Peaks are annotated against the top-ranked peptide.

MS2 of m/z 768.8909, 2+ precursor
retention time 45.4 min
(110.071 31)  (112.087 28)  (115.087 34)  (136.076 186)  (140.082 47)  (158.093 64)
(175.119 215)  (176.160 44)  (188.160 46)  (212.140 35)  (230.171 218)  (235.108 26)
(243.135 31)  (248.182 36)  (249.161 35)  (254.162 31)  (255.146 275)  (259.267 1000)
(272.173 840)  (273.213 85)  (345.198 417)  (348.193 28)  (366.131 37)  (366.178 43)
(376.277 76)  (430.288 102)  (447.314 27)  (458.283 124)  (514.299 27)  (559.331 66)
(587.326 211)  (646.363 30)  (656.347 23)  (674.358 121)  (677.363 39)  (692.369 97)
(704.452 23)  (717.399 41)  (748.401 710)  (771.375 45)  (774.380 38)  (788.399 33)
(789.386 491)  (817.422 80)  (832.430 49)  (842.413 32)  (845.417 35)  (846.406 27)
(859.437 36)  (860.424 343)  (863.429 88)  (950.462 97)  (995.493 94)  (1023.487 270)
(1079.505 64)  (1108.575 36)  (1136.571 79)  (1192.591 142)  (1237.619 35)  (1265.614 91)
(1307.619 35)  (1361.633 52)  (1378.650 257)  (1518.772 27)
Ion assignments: {"y1 +R": 175.12, "y2 +P": 272.17, "y4 +LE": 514.30, "y5 +Y": 677.36, "y6 +A": 748.40, "y7 +N(+0.98)": 863.43, "y8 +S": 950.46, "y9 +E": 1079.51, "y10 +I": 1192.59, "b1 +(+229.16)-D": 345.20, "b2 +I": 458.28, "b3 +E": 587.33, "b4 +S": 674.36, "b5 +N(+0.98)": 789.39, "b6 +A": 860.42, "b7 +Y": 1023.49, "b8 +L": 1136.57, "b9 +E": 1265.61, "y1-NH3": 158.09, "y2-H2O": 254.16, "y2-NH3": 255.15, "y7-H2O": 845.42, "y7-NH3": 846.41, "b4-H2O": 656.35, "b5-H2O": 771.38, "b6-H2O": 842.41, "a2": 430.29, "a3": 559.33, "a4": 646.36, "a6": 832.43, "a7": 995.49, "a8": 1108.58, "a9": 1237.62, "AY internal": 235.11, "IE internal": 243.14, "AYL internal": 348.19, "immonium R-NH3": 112.09, "immonium Y": 136.08, "tag ion": 230.17}
Match: (+229.16)-DIESN(+0.98)AYLEPR
How sure: secure
Competing matches: none in contention
Modifications: a TMT 6/10/11-plex tag on the N-terminus and deamidation on N5; Formula: C64[13C]4H106N15[15N]O24; Intensity explained: 72%; Bond coverage: 10 of 10; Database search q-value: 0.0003; Order not fixed by the main ion series: none

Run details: The specimen is from Bacillus subtilis PY79. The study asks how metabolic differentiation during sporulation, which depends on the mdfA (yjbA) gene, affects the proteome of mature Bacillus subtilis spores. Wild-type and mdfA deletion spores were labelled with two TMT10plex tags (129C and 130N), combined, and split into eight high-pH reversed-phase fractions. Proteins were digested with trypsin. MS/MS acquired on Orbitrap Fusion.